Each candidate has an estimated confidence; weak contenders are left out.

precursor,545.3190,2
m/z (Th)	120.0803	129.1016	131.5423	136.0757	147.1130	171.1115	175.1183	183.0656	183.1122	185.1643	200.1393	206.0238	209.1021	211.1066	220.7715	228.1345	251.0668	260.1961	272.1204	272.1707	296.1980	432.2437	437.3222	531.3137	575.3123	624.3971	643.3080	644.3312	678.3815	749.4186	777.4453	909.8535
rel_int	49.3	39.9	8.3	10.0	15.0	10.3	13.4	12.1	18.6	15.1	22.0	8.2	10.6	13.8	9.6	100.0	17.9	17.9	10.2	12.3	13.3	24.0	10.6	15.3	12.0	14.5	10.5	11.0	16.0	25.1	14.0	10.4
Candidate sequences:
1. LNIAFVGDLK (confidence 0.99)
Chemical formula: C51H84N12O14
Calculated monoisotopic mass: 1088.6230 Da
Mass error: +0.4 ppm
Backbone bonds with an ion: 7 of 9
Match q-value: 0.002
Protein: aspartate carbamoyltransferase (PF3D7_1344800, A0A5K1K910)
Location: 214-223
Measured neutral mass: 1088.623 Da
Order not fixed by the main ion series: L1-N2, G7-D8
Marked peaks:
imm F: 120.0803
y1-H2O: 129.1016
y1: 147.1130
a2: 200.1393
b2-NH3: 211.1066
b2: 228.1345
y2: 260.1961
y4: 432.2437
y5: 531.3137
y6: 678.3815
y7: 749.4186

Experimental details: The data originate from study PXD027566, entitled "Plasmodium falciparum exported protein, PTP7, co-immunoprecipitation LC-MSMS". The sample comes from Plasmodium falciparum 3D7. Conditions of this sample: material: infected red blood cells, mid-trophozoite stage; genotype: PTP7-GFP endogenous tag; treatment: GFP-Trap pull-down of PTP7-GFP; time: mid-trophozoite stage; medium: RPMI 1640 with human serum and AlbuMAX II, human red blood cells; extract: co-immunoprecipitation eluate (GFP-Trap). Peptides were produced with trypsin as the protease. The instrument used was Q Exactive HF.